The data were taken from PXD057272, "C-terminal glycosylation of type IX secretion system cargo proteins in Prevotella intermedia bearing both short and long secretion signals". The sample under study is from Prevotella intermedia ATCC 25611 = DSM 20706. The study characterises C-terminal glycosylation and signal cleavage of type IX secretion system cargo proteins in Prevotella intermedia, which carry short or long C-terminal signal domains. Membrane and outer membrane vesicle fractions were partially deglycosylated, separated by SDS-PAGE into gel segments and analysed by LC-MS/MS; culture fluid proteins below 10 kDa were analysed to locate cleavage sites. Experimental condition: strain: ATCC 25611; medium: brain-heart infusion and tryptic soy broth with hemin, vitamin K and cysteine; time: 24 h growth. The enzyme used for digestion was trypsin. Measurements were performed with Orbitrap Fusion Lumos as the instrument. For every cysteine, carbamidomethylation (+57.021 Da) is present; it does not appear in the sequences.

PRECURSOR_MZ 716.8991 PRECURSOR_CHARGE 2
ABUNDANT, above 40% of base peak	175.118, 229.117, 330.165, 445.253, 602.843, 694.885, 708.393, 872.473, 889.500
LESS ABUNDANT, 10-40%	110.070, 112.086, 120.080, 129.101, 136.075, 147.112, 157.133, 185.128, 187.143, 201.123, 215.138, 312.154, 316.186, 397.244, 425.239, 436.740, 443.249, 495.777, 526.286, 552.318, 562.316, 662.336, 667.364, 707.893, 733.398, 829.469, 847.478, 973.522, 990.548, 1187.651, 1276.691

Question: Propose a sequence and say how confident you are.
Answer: VETLTPISFNRR
Est. probability: 99%

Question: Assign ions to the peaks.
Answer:
y7-NH3 872.473
y10²⁺ 602.843
b2 229.117
b3 330.165
y7 889.500
prec-H2O²⁺+i 708.393
y7²⁺ 445.253
y1 175.118
a2 201.123
prec-H2O²⁺ 707.893
b3-H2O 312.154
internal-TL 215.138
y8-NH3 973.522
y5-NH3 662.336
internal-TLT 316.186
internal-TL-CO 187.143
b4-H2O 425.239
immonium F 120.080
y8 990.548
y11²⁺ 667.364
y8²⁺ 495.777
y10-NH3 1187.651
b5-H2O 526.286
y7-NH3²⁺ 436.740
immonium R-NH3 112.086
b4 443.249
y9²⁺ 552.318

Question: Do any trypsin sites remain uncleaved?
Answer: Missed sites: 1, after R11.